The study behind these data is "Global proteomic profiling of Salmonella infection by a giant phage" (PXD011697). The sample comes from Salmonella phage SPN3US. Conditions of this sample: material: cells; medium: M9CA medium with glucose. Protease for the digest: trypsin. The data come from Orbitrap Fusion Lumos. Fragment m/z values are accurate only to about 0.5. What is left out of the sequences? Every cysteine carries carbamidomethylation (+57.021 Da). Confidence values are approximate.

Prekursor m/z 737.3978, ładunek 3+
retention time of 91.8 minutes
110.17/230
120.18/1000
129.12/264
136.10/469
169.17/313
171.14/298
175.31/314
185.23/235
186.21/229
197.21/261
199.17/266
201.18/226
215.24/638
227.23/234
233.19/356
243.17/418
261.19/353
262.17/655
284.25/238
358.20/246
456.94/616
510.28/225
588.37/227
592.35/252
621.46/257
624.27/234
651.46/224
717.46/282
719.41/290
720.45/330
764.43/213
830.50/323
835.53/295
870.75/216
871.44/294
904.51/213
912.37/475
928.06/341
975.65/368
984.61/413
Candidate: ELLNAGLLHEDVNTVAGFGLK
Assignment confidence: good, 90%
Modifications: none
Calculated monoisotopic mass: 2209.1743 Da
Share of listed intensity explained: 34%
Backbone bonds with an ion: 6 of 20
Precursor neutral mass: 2209.172 Da
Residues the ladder does not order: E1-L2, G6-V15, G17-K21
Ions assigned: y5^2 = 261.19, y6 = 592.35, y16^2 = 835.53, y17^2 = 871.44, y18^2 = 928.06, y19^2 = 984.61, b2 = 243.17, y1-H2O = 129.12, a2 = 215.24, imm H = 110.17, imm F = 120.18